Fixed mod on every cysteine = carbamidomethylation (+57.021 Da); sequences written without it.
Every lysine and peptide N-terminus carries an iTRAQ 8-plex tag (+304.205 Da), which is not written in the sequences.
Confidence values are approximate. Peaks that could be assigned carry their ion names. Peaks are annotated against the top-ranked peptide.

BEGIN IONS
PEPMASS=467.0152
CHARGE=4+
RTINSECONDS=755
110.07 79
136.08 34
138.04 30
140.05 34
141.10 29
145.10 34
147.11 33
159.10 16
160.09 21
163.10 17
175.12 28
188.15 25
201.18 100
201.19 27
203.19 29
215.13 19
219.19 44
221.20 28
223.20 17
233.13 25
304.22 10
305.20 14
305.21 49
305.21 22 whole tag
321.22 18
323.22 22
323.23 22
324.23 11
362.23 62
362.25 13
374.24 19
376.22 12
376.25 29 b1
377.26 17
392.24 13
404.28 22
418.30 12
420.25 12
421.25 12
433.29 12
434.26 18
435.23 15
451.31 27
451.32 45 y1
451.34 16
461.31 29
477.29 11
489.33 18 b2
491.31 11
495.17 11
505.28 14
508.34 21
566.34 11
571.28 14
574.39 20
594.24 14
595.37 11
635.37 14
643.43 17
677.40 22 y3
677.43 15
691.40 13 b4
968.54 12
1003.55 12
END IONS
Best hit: AIDSAANIQPEK - 0.55; or VVSSMFNTVSGK selected as M+1 - 0.05

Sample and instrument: Source organism: Arachis hypogaea. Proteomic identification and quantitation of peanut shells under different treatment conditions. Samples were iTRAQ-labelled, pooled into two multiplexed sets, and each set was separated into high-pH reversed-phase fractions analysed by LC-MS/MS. Proteins were proteolysed with trypsin. Spectra were acquired on TripleTOF 5600.